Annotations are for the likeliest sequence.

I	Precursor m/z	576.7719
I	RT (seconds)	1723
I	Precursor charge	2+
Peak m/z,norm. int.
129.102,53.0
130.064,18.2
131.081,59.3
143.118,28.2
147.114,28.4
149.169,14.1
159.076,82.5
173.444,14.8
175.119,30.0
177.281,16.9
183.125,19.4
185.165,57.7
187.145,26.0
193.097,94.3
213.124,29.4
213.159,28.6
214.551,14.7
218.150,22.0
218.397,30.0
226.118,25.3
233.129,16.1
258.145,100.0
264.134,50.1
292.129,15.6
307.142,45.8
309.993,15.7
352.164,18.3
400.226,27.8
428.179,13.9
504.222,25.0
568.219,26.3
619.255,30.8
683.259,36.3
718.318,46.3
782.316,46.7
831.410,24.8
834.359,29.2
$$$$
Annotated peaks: y1-18 (129.102); a2 (131.081); y1 (147.114); b2 (159.076); b3 (258.145); y2 (307.142); y4-64 (504.222); y4 (568.219); y5 (683.259); y6-64 (718.318); y6 (782.316)
Match: SAVIVDNM[+15.9949]C[+57.0215]K
Estimated probability: 0.99
Alternatives: none found
Modifications: oxidation on M8 and carbamidomethylation on C9 | Calculated mass: 1151.5315 Da | Backbone bonds with an ion: 7 of 9 | Residues the ladder does not order: S1-A2, N7-M8

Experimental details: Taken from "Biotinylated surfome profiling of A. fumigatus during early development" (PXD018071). Taxonomy: Aspergillus fumigatus CEA10. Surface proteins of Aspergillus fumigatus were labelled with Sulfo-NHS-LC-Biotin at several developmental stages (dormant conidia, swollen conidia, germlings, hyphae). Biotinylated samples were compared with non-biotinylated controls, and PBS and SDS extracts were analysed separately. The sample: strain: CEA10; extract: SDS buffer extract. Enzymatic digestion was performed using trypsin. Instrument | Q Exactive HF.